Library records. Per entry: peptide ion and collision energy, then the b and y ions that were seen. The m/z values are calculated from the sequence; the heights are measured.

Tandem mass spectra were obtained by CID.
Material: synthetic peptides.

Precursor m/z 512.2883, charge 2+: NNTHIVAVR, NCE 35
175.119; 25.0 y1
229.093; 31.2 b2
274.187; 12.5 y2
330.141; 12.5 b3
345.224; 43.8 y3
347.722; 31.2 y6++
398.245; 37.5 y7++
444.293; 87.5 y4
455.267; 37.5 y8++
467.200; 31.2 b4
557.377; 81.2 y5
580.284; 37.5 b5
679.352; 18.8 b6
694.436; 100.0 y6
750.389; 6.2 b7
795.484; 43.8 y7
849.458; 18.8 b8

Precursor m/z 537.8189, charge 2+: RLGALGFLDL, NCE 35
247.129; 31.0 y2
270.192; 2.0 b2
327.214; 2.0 b3
358.216; 8.0 b7++
360.213; 15.0 y3
398.251; 12.0 b4
414.758; 13.0 b8++
472.272; 100.0 b9++
507.281; 6.0 y4
511.335; 23.0 b5
564.303; 8.0 y5
568.357; 10.0 b6
677.387; 7.0 y6
715.425; 57.0 b7
805.445; 2.0 y8
828.509; 86.0 b8
943.536; 33.0 b9

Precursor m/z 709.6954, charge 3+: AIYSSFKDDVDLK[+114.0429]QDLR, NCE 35
288.203; 100.0 y2
348.192; 4.8 b3
387.217; 13.2 y5++
403.230; 14.5 y3
435.224; 6.0 b4
443.759; 22.9 y6++
501.272; 15.7 y7++
514.240; 6.0 b9++
522.256; 3.6 b5
531.289; 57.8 y4
550.807; 21.7 y8++
563.774; 2.4 b10++
608.320; 10.8 y9++
621.288; 4.8 b11++
665.833; 7.2 y10++
669.324; 4.8 b6
677.830; 3.6 b12++
729.881; 8.4 y11++
773.426; 38.6 y5
797.419; 2.4 b7
798.899; 9.6 b13++
803.415; 24.1 y12++
846.931; 22.9 y13++
862.928; 8.4 b14++
886.510; 22.9 y6
912.446; 13.2 b8
976.984; 2.4 b16++
1001.537; 15.7 y7
1027.473; 21.7 b9
1028.521; 18.1 y16++
1100.606; 2.4 y8
1126.542; 15.7 b10
1215.633; 2.4 y9
1241.568; 20.5 b11
1330.660; 1.2 y10
1354.652; 10.8 b12